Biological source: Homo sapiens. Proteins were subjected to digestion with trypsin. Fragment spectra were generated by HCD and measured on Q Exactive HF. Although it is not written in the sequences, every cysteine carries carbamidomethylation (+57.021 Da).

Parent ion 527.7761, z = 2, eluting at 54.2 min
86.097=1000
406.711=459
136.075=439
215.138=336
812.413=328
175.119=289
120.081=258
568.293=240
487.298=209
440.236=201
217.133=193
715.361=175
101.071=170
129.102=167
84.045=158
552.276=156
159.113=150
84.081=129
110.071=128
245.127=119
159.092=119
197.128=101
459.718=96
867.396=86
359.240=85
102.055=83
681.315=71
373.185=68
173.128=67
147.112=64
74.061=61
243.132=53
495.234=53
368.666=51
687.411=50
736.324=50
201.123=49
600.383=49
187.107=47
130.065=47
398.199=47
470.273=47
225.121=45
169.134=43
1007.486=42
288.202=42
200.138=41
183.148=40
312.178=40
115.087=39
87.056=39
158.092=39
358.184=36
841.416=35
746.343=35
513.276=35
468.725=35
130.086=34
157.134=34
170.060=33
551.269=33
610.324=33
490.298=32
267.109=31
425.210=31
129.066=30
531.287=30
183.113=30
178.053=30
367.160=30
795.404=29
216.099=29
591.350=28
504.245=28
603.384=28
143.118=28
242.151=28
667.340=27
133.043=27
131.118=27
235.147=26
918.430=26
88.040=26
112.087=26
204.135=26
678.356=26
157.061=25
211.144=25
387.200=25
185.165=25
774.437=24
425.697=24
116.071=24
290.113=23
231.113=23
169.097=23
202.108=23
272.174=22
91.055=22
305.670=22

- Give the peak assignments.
  y1 +R	175.119
y2 +H	312.178
y4 +GA	440.236
y5 +Q	568.293
y6 +F	715.361
y6^2	358.184
y7 +P	812.413
y7^2	406.711
b2 +EL	243.132
y1-17	158.092
y5-17	551.269
y7-17^2	398.199
b2-18	225.121
a1	102.055
a2	215.138
internal-GA	129.066
internal-LP-28	183.148
internal-LP	211.144
internal-PF-28	217.133
internal-PF	245.127
internal-PFQ	373.185
immonium E-18	84.045
immonium L/I	86.097
immonium Q	101.071
immonium H	110.071
immonium R-17	112.087
immonium F	120.081

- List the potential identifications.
  ELPFQGAHR [0.99]

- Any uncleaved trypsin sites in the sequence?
  It has none.

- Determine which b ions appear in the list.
  b2.